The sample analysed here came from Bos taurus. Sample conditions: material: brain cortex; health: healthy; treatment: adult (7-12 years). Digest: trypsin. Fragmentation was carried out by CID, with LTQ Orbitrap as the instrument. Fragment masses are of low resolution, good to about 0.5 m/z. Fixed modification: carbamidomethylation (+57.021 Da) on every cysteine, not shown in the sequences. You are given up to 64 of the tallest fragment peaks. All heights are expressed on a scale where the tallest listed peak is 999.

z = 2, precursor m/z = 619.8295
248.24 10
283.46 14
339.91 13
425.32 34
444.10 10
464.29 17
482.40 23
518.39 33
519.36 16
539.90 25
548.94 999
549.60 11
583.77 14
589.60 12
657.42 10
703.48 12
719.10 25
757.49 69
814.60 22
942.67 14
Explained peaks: 518.39 = y6; 757.49 = y9 +PAA; 814.60 = y10 +G; 548.94 = y14++; 425.32 = b6; 482.40 = b7 +G; 539.90 = y14-H2O++; 703.48 = b10-H2O
Matches:
1) AAPGGAGPAAGGSVAK [0.90]
PTMs: none
Formula: C52H87N17O18
Error: +2.4 ppm
Bonds covered: 4 of 15
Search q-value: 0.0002
Protein: APC membrane recruitment protein 2 (AMER2, A0AAA9S0W9)
Observed mass: 1237.644 Da
Order not fixed by the main ion series: P3-A6, P8-A10, G11-K16